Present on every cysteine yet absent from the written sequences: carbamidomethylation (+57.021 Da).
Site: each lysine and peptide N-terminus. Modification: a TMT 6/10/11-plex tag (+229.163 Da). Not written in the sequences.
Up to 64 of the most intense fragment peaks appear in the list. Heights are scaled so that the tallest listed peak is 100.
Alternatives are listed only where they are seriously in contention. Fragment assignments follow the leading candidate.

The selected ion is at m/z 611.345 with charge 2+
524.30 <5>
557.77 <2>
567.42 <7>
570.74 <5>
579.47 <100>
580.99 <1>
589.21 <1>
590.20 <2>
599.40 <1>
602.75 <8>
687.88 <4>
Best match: TQM(ox)ITINR
Match confidence: 60%
Measured neutral mass: 1220.675 Da

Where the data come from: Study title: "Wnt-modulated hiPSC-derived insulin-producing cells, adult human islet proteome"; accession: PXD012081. In terms of species, the sample is from Homo sapiens. Experimental condition: run type: fraction series; material: hiPSC-derived pancreatic endocrine cells and adult pancreatic islets (mixed in TMT pool); extract: basic pH reversed-phase peptide fraction. Proteolysis: trypsin. Recorded with CID fragmentation (instrument: Orbitrap Fusion). Fragment tolerance: 0.5 m/z.